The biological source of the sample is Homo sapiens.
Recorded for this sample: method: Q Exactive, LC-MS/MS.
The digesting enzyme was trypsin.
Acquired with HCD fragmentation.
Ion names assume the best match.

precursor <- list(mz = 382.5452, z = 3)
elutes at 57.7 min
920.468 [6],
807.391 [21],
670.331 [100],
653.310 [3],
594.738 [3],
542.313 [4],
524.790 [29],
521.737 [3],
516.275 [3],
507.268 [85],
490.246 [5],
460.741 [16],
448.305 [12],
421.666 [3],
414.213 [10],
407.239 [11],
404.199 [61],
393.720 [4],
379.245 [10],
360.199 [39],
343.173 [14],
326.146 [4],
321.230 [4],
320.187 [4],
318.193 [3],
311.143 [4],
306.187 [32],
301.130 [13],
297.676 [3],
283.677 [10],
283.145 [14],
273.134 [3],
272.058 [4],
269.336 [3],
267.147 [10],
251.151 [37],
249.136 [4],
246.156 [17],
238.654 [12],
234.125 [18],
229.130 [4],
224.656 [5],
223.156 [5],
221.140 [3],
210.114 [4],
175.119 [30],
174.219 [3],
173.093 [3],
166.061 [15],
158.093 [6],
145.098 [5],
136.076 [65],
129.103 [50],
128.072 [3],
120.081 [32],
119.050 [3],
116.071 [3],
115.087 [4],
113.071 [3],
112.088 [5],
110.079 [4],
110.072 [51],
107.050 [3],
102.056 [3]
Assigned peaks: {"y1 +R": 175.119, "y2 +A": 246.156, "y3 +N": 360.199, "y4 +F": 507.268, "y5 +Y": 670.331, "y6 +H": 807.391, "y6++": 404.199, "y7 +L": 920.468, "y7++": 460.741, "y8++ +K": 524.790, "b4++": 238.654, "b5++ +Y": 320.187, "b6++ +F": 393.720, "y1-NH3": 158.093, "y2-NH3": 229.130, "y3-NH3": 343.173, "y4-NH3": 490.246, "y5-NH3": 653.310, "y8-NH3++": 516.275, "b3-H2O": 321.230, "int(LH-CO)": 223.156, "int(LH)": 251.151, "int(HY-CO)": 273.134, "int(HY)": 301.130, "int(KLH)": 379.245, "int(LHY)": 414.213, "int(KLHY)": 542.313, "imm H": 110.072, "imm R-NH3": 112.088, "imm F": 120.081, "imm Y": 136.076}
Best hit: PKLHYFNAR
Estimated probability: 99%
Lower-ranked matches: nothing close
Modified residues: none | Error: -0.3 ppm | Share of listed intensity explained: 73% | Protein: Glutathione S-transferase A1 (GSTA1, P08263) | Location: 5-13 | Organism: Homo sapiens | Observed mass: 1144.614 Da